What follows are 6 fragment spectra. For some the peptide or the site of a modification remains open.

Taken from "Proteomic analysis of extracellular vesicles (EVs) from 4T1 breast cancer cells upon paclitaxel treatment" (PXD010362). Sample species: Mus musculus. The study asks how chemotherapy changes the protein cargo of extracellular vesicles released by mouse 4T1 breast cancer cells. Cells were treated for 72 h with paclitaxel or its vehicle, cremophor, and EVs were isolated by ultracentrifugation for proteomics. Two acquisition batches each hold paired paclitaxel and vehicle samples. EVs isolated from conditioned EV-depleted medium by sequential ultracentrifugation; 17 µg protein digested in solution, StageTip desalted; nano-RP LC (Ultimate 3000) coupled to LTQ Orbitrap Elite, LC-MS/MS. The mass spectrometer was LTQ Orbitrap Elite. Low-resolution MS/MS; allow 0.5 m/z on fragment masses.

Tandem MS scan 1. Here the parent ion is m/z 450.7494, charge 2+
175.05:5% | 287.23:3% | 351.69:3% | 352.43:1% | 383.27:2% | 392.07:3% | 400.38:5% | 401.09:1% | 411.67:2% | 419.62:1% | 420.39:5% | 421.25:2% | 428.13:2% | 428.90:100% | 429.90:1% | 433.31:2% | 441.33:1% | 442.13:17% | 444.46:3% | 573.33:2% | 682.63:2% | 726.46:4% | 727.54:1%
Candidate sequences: no confident match

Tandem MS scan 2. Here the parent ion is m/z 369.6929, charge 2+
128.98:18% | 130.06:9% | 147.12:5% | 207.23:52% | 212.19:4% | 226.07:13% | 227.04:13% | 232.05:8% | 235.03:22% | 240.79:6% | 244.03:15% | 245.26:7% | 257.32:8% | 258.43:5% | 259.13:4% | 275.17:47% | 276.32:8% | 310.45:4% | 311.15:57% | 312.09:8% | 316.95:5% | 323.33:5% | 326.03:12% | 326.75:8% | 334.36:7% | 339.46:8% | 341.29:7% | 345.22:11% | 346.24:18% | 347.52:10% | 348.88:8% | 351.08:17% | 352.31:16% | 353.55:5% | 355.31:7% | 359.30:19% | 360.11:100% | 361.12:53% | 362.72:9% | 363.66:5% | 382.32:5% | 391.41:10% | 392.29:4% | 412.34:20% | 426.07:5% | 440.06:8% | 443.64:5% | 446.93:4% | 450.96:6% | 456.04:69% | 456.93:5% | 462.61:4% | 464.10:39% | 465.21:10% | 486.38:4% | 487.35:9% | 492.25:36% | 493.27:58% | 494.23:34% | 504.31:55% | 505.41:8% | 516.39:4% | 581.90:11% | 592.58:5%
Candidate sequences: not identified

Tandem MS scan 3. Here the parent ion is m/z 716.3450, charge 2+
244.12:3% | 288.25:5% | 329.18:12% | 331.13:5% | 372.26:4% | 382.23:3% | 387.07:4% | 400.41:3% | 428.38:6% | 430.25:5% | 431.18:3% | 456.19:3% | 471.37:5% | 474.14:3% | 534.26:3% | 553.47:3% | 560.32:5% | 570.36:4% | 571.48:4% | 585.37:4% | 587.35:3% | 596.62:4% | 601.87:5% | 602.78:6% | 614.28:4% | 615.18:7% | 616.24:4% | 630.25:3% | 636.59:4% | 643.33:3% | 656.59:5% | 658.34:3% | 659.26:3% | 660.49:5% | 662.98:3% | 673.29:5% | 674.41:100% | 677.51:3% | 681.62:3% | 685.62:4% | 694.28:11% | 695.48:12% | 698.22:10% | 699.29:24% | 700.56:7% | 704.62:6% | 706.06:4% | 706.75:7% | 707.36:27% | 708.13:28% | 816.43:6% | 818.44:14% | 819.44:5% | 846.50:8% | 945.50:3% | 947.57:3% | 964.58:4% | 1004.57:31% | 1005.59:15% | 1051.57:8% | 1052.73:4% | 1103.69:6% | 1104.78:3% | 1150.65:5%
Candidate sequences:
* C[+57.0215]PAVWNGSGAVSAR, firm
Modified residues: carbamidomethylation on C1 | Calculated monoisotopic mass: 1430.6725 Da | Share of listed intensity explained: 27%
Fragment matches: 329.18: b3, 400.41: a4, 428.38: b4, 560.32: y6, 614.28: b5, 700.56: a6, 707.36: prec-H2O^2, 818.44: y9, 819.44: y9+i, 1004.57: y10, 1005.59: y10+i, 1103.69: y11, 1104.78: y11+i

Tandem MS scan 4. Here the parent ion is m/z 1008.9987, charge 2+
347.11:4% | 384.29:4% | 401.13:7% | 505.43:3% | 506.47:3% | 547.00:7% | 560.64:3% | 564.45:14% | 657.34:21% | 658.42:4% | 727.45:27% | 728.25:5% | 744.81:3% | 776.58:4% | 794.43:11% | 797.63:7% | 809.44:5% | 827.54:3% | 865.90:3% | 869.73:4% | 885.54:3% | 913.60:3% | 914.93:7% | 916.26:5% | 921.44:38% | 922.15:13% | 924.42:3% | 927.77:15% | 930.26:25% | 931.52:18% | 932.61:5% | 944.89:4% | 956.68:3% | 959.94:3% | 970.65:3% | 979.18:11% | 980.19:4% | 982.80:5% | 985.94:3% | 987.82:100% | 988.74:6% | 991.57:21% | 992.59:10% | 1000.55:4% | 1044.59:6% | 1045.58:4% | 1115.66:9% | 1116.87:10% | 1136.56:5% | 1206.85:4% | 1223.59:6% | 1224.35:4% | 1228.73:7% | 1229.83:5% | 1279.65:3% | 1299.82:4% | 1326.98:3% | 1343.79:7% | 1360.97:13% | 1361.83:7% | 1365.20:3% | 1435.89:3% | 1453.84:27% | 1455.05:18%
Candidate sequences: no confident match

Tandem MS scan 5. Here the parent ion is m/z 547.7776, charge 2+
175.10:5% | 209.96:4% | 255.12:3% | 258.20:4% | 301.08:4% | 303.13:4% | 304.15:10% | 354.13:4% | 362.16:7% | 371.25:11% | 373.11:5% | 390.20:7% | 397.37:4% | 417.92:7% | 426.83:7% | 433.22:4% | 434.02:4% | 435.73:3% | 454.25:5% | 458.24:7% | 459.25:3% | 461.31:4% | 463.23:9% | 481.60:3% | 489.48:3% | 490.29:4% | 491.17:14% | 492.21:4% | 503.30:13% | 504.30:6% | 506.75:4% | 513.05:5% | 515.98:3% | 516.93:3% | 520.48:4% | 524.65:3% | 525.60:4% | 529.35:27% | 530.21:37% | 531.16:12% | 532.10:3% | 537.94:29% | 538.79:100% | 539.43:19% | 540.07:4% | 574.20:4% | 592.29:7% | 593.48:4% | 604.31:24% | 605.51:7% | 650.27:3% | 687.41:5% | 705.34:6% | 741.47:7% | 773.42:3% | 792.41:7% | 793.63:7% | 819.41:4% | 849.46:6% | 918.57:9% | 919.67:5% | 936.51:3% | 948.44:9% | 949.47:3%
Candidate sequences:
* [-17.0265]-QIEHTLNEK, firm
Modified residues: ammonia loss on the N-terminus | Calculated monoisotopic mass: 1093.5404 Da | Share of listed intensity explained: 45%
Fragment matches: 258.20: y2-H2O, 354.13: b3, 371.25: y6^2, 390.20: y3, 435.73: y7^2, 463.23: a4, 491.17: b4, 492.21: b4+i, 503.30: y4, 504.30: y4+i, 538.79: prec-H2O^2, 574.20: b5-H2O, 592.29: b5, 604.31: y5, 605.51: y5+i, 687.41: b6-H2O, 705.34: b6, 741.47: y6, 819.41: b7, 948.44: b8, 949.47: b8+i

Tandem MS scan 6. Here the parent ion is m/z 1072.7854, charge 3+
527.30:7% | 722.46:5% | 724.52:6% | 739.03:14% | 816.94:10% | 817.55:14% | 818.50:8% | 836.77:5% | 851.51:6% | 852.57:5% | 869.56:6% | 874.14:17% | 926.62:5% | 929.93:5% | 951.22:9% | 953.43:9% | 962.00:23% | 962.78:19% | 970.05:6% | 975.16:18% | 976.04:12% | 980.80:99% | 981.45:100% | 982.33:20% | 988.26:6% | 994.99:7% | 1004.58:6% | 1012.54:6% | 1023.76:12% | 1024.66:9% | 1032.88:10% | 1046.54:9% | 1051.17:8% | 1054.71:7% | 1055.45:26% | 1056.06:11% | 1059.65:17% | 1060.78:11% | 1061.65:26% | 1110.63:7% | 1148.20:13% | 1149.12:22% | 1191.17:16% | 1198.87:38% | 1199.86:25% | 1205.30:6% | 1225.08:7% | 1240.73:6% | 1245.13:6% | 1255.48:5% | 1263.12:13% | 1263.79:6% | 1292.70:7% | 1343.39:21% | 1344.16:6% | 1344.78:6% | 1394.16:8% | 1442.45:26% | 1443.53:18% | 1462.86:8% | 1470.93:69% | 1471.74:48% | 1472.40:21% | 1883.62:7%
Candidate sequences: none found